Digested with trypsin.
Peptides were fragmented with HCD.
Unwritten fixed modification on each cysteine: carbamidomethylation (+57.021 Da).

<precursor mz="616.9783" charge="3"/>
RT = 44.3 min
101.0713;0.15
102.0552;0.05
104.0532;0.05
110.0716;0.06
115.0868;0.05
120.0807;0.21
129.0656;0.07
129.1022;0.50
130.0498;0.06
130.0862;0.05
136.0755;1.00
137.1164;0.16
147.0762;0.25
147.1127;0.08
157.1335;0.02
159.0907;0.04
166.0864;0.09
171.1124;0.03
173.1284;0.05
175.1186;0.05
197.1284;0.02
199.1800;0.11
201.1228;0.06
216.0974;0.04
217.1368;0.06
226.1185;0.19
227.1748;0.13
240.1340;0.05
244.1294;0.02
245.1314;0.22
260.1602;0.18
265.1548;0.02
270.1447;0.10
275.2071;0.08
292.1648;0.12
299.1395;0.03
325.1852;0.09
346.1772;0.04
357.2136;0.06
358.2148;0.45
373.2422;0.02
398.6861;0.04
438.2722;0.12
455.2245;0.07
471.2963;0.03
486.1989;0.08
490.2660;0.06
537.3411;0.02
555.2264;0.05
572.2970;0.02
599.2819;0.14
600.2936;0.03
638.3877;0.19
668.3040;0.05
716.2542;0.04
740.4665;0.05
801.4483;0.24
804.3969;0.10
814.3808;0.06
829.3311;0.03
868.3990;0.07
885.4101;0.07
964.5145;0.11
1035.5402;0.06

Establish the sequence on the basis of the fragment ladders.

A neutral mass of 1847.913 Da follows from the precursor at m/z 616.9783 with charge 3+.

Stepping through the y ions from the C-terminus, beginning from water plus a proton (19.018):
y1 147.1127: +128.0949 = K
y2 275.2071: +128.0944 = K
y3 438.2722: +163.0651 = Y
y4 537.3411: +99.0689 = V
y5 638.3877: +101.0466 = T
y6 801.4483: +163.0606 = Y
y7 964.5145: +163.0662 = Y
y8 1035.5402: +71.0257 = A
Last y -> MH+ (whole peptide): 813.38 = an unread stretch

b ions, from the N-terminus, starting at a proton (1.007):
b? 486.1989: +485.1916 = an unread stretch
b? 599.2819: +113.0830 = L/I
b? 814.3808: +215.0989 = possibly N + T, or Q + S (order not shown)
b? 885.4101: +71.0293 = A

So far the sequence reads (485.1916 Da)L(215.0989 Da)AYYTVYKK, with masses in place of the unread parts. Any L could be I.

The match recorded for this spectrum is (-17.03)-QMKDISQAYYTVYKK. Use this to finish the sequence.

485.1916 = (-17.03)-QMKD (calculated 485.194)
215.0989 = SQ (calculated 215.091)
Total: 1847.913 Da calculated, 1847.913 Da from the precursor.

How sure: 99%
Annotated peaks: 147.1127 is y1; 275.2071 is y2; 438.2722 is y3; 537.3411 is y4; 638.3877 is y5; 801.4483 is y6; 964.5145 is y7; 1035.5402 is y8; 486.1989 is b4; 599.2819 is b5; 814.3808 is b7; 885.4101 is b8; 129.1022 is y1-H2O; 130.0862 is y1-NH3; 668.3040 is b6-H2O; 398.6861 is b7-H2O^2; 868.3990 is b8-NH3; 357.2136 is int(KDI); 101.0713 is Q immonium; 104.0532 is M immonium; 136.0755 is Y immonium